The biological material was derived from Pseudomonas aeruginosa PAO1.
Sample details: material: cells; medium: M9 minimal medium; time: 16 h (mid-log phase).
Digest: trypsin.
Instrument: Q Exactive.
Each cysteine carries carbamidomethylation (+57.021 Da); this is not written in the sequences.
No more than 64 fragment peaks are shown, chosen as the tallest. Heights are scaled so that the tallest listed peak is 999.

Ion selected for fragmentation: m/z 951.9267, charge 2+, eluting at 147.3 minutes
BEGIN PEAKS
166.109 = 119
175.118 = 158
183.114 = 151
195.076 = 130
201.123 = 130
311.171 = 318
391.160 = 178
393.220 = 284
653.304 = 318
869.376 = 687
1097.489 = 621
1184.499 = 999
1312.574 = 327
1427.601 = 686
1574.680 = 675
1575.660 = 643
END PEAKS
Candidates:
1. VTQFDQSDITDMEAFR | very high
Mods: none; Theoretical neutral mass: 1901.8465 Da; Error: -4.0 ppm; Matched intensity: 71%; Cleavages seen: 9 of 15; From protein: Dihydrolipoyllysine-residue acetyltransferase component of pyruvate dehydrogenase complex (aceF, Q59638); Protein's organism: Pseudomonas aeruginosa; Measured neutral mass: 1901.839 Da; Specificity: one end was not made by the enzyme
Ion assignments:
BEGIN PEAKS
166.109 = 119 "?"
175.118 = 158 "y1"
183.114 = 151 "b2-H2O"
195.076 = 130 "?"
201.123 = 130 "b2"
311.171 = 318 "b3-H2O"
391.160 = 178 "internal QFD"
393.220 = 284 "y3"
653.304 = 318 "y5"
869.376 = 687 "y7"
1097.489 = 621 "y9"
1184.499 = 999 "?"
1312.574 = 327 "y11"
1427.601 = 686 "y12"
1574.680 = 675 "y13"
1575.660 = 643 "?"
END PEAKS